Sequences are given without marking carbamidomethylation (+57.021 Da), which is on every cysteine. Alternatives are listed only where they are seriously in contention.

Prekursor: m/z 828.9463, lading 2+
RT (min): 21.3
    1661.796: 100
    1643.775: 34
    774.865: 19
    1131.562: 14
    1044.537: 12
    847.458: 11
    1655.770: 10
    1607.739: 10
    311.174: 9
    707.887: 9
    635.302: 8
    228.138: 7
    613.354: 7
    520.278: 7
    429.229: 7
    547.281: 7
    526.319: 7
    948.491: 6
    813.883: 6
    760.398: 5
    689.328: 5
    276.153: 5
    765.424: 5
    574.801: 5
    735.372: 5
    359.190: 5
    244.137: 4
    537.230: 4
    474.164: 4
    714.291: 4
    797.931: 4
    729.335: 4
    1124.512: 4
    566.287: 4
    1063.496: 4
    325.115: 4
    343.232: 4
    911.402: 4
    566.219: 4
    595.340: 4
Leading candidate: ELLGLSPESLAAETAR (0.75); else anything else (0.25)
Measured neutral mass: 1655.878 Da
Ion assignments: b5 (526.319); y5 (547.281); y11++ (566.287); b6-H2O (595.340); b6 (613.354); y14++ (707.887); y10 (1044.537); y11 (1131.562)

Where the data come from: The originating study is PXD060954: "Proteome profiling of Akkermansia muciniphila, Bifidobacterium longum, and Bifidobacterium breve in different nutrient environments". Origin (species): Akkermansia muciniphila ATCC BAA-835. The sample: strain: ATCC BAA-835; treatment: monoculture; medium: BHI base medium; material: cell pellet; time: 24 h. The protease used was trypsin. Instrument | timsTOF Pro.